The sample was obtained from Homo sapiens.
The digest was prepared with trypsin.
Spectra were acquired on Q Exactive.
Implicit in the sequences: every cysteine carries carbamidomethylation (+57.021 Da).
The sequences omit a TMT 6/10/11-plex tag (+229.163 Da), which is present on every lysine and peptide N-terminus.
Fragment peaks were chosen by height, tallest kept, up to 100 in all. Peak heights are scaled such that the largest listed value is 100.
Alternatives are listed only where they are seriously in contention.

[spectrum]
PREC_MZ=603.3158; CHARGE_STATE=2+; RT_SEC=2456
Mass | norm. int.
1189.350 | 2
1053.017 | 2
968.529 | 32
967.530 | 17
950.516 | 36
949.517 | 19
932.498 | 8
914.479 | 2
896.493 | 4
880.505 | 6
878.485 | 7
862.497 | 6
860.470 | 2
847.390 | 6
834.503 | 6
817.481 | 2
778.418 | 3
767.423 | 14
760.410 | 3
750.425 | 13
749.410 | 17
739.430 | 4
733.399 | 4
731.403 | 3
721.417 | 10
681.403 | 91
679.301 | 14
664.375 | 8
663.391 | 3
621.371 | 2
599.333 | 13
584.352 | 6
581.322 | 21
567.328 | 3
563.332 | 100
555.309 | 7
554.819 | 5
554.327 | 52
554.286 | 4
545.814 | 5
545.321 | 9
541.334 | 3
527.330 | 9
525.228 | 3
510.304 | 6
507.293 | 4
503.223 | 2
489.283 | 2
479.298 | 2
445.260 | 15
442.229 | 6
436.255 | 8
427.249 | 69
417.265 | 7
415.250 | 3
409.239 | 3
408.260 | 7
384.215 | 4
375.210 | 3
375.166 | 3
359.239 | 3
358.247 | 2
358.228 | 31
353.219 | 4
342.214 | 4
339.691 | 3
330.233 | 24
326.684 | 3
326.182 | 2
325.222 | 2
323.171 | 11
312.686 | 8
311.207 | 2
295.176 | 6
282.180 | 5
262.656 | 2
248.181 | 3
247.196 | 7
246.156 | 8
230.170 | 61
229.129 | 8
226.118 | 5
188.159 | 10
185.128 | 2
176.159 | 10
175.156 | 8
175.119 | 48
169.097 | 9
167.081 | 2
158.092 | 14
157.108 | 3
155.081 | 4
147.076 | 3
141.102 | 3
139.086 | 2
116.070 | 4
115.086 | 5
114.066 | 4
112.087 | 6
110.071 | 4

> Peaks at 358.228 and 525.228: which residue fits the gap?
The residue mass of serine (S) with phosphorylation is 166.998, which matches the gap of 167.000.

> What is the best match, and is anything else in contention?
- QS[Phospho]PGPALAR, probability 99%

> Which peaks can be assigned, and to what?
175.119 -> y1, 246.156 -> y2, 359.239 -> y3, 527.330 -> y5, 584.352 -> y6, 681.403 -> y7, 358.228 -> b1, 525.228 -> b2, 679.301 -> b4, 847.390 -> b6, 157.108 -> y1-H2O, 158.092 -> y1-NH3, 229.129 -> y2-NH3, 342.214 -> y3-NH3, 510.304 -> y5-NH3, 567.328 -> y6-NH3, 664.375 -> y7-NH3, 750.425 -> y8-H3PO4, 427.249 -> b2-H3PO4, 581.322 -> b4-H3PO4, 749.410 -> b6-H3PO4, 862.497 -> b7-H3PO4, 330.233 -> a1, 554.327 -> precursor-H3PO4++, 141.102 -> int PA-CO, 155.081 -> int PG, 169.097 -> int PA, 185.128 -> int AL, 226.118 -> int GPA, 282.180 -> int PAL, 323.171 -> int PGPA, 353.219 -> int PALA, 436.255 -> int PGPAL, 507.293 -> int PGPALA, 112.087 -> R-NH3 immonium, 230.170 -> whole tag

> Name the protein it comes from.
Forkhead box protein K1 (FOXK1, P85037), residues 100 to 108.

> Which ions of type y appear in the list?
y1, y2, y3, y5, y6 and y7.

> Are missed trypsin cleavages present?
It has none.